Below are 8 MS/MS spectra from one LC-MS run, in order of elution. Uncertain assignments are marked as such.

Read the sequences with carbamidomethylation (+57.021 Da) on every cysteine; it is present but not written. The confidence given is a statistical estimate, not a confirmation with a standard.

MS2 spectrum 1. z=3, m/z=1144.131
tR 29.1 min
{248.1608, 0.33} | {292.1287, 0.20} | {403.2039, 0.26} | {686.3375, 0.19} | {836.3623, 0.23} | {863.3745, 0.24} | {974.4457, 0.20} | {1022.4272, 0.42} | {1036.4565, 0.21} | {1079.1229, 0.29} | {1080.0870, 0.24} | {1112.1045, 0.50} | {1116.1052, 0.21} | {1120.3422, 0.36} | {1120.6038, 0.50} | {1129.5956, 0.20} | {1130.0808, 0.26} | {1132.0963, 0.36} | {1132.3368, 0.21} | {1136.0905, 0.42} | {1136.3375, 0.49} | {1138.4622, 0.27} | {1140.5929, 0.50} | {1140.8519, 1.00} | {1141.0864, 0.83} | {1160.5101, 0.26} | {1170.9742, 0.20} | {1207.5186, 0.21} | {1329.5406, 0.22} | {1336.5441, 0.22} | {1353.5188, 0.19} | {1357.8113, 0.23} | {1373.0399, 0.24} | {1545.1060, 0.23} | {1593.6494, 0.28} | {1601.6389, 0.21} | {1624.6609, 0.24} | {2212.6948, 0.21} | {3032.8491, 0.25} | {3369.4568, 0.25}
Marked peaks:
m/z 836.36: y7
m/z 1022.43: y9 +GE
m/z 1207.52: y11 +NA
m/z 1336.54: y12 +E
m/z 1138.46: precursor-NH3+++
Candidate sequences: {"TQLEESSEENKSEDSNGTEENAGESEENTEK": "60%", "anything else": "40%"}
Measured neutral mass: 3429.371 Da

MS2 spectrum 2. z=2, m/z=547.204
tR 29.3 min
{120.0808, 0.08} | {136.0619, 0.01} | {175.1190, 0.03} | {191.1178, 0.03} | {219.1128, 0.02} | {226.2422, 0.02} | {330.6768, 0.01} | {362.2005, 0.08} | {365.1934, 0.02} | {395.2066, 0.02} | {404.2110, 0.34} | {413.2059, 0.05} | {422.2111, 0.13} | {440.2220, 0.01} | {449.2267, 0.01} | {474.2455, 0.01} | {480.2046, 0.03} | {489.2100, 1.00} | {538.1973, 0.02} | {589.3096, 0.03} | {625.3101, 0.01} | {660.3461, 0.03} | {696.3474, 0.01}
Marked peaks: none made
Candidate sequences: unassigned
Measured neutral mass: 1092.393 Da

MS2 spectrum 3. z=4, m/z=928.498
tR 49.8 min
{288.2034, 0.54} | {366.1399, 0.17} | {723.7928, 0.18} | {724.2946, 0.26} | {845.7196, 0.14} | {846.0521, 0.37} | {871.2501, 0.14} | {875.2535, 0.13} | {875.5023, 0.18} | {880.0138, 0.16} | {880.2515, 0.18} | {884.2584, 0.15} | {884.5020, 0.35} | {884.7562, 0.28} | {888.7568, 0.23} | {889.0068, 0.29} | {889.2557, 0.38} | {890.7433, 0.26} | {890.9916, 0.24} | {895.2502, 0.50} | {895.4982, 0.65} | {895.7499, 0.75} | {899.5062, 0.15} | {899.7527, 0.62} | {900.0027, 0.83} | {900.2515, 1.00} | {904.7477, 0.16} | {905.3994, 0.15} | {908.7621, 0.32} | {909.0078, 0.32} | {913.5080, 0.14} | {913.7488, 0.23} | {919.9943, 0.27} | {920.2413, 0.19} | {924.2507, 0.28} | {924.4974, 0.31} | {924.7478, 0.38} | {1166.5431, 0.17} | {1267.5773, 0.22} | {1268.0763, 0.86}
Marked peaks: none made
Candidate sequences: none found
Measured neutral mass: 3709.963 Da

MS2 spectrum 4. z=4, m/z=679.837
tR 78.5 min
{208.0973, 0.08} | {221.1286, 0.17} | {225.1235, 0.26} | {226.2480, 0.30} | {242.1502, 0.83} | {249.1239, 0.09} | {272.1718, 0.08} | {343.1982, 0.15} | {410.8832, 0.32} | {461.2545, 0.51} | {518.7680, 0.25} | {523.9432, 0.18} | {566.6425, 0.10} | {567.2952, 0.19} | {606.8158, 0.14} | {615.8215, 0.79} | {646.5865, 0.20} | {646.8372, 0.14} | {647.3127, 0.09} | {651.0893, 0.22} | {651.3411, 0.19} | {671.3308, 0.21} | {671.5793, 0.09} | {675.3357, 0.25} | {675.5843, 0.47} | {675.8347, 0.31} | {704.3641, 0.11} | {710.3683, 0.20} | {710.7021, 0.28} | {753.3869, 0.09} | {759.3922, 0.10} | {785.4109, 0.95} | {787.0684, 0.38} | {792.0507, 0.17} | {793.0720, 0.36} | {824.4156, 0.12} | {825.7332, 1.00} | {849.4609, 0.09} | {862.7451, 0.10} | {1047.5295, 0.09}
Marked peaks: none made
Candidate sequences: unknown
Measured neutral mass: 2715.319 Da

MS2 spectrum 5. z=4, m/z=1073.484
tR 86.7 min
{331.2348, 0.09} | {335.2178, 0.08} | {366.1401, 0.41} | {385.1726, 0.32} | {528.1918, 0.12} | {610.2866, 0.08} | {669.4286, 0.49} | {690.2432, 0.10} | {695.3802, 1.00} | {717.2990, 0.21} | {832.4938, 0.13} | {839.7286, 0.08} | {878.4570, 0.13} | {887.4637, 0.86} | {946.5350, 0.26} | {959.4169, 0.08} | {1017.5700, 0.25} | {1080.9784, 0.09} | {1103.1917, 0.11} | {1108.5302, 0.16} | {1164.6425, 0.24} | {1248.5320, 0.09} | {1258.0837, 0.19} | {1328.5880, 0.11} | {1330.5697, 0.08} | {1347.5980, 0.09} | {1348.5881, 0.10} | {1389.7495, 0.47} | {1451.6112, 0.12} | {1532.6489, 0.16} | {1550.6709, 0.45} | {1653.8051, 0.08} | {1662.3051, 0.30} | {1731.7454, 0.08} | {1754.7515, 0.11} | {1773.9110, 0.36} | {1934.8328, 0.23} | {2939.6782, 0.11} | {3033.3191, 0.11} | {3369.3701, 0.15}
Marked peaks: none made
Candidate sequences: no confident match
Measured neutral mass: 4289.907 Da

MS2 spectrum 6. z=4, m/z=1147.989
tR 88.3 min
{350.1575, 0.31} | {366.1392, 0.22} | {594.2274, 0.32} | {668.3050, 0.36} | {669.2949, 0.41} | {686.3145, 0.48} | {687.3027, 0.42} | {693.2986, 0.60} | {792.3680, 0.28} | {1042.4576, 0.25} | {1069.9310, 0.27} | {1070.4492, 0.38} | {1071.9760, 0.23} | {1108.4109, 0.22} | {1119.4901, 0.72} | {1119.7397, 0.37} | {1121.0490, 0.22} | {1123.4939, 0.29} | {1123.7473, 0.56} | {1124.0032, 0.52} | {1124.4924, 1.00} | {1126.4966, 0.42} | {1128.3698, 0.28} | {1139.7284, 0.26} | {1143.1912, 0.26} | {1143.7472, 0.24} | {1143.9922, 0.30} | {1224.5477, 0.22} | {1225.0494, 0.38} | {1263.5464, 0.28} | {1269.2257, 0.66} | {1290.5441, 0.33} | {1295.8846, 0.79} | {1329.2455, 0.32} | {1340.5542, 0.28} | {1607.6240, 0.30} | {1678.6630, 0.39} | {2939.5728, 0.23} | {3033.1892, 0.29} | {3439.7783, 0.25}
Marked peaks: none made
Candidate sequences: no confident match
Measured neutral mass: 4587.927 Da

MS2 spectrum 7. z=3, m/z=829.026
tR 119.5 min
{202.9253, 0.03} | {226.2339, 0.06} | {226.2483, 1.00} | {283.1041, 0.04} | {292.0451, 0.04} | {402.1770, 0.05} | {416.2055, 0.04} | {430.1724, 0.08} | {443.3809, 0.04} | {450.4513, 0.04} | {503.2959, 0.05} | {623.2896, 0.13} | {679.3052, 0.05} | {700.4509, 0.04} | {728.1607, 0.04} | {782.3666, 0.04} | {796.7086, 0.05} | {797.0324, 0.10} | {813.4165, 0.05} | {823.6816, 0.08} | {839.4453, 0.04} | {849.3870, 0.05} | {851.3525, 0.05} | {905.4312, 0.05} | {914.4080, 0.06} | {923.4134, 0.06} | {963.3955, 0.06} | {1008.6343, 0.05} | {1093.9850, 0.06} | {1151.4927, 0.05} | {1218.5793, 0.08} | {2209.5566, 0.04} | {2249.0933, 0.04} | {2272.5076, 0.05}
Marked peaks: none made
Candidate sequences: not identified
Measured neutral mass: 2484.056 Da

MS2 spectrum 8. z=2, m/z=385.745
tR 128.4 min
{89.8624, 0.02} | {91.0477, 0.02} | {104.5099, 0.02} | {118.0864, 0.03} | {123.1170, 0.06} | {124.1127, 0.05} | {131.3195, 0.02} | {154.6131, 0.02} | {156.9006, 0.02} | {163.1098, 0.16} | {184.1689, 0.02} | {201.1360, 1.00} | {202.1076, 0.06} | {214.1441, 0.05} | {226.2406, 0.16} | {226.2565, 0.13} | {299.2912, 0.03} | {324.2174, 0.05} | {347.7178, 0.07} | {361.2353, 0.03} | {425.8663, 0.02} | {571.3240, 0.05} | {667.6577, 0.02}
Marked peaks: none made
Candidate sequences: not identified
Measured neutral mass: 769.475 Da

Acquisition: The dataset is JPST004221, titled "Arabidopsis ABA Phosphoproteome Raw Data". organism=Arabidopsis thaliana. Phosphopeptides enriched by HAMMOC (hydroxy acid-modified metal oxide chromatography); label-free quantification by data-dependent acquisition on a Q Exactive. The sample: strain: Col-0; genotype: wild type; material: shoot; treatment: abscisic acid (ABA); dose: 50 µM; time: 90 min; extract: phosphopeptide enrichment (HAMMOC). The digesting enzyme was trypsin. Fragmentation by HCD; spectra measured on Q Exactive.